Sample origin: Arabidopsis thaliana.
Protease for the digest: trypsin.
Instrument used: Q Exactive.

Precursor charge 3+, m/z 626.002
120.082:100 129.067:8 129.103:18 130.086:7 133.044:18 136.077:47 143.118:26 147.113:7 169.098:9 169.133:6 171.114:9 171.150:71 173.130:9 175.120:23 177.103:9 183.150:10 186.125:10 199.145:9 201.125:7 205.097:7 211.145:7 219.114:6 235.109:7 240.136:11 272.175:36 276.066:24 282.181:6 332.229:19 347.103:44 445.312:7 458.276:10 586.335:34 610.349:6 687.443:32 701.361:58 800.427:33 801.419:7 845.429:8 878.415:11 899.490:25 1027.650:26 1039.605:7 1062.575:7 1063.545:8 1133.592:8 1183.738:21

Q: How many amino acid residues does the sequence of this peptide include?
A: 18 residues in total.

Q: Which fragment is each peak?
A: 136.08 -> imm Y, 143.12 -> a2, 171.11 -> b2, 175.12 -> y1, 186.13 -> y3^2+, 240.14 -> b3-H2O, 272.18 -> y2, 458.28 -> y4, 586.34 -> y5, 701.36 -> y6, 800.43 -> y7, 801.42 -> y15-NH3^2+, 899.49 -> y8, 1062.58 -> y9, 1133.59 -> y10

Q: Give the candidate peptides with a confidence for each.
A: GLSLTEAAAYVVDQSVPR
Est. probability: 99%

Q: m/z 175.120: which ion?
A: The ion y1 accounts for m/z 175.120: the last residue (R), charge 1+.